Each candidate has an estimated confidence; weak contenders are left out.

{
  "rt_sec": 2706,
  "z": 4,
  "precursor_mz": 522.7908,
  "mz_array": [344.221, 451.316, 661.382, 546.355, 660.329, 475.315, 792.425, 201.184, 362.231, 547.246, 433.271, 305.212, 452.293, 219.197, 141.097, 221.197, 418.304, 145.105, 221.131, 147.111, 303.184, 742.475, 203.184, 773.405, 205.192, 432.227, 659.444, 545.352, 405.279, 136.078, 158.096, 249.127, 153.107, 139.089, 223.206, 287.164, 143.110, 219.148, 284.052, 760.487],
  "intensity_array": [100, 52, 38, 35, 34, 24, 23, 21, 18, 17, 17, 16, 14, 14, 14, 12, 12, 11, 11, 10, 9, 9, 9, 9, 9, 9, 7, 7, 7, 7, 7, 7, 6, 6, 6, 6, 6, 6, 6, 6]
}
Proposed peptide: [+304.2054]-GLAITFVSDENDAK[+304.2054], 90%
PTMs: an iTRAQ 8-plex tag on the N-terminus and an iTRAQ 8-plex tag on K14 | Formula: C78[13C]14H150N22[15N]2O30 | Theoretical neutral mass: 2087.1360 Da | Precursor error: -0.9 ppm | Bond coverage: 6 of 13 | Precursor neutral mass: 2087.134 Da | Order not fixed by the main ion series: F6-A13
Annotation:
451.316 y1
362.231 b1
475.315 b2
546.355 b3
659.444 b4
760.487 b5
432.227 y5-17^2+
742.475 b5-18
305.212 tag ion

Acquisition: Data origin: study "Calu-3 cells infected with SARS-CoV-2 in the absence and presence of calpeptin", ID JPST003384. Organism(s): Homo sapiens. Sample details: strain: Calu-3; material: cells. Cleaved with trypsin. Run on TripleTOF 5600.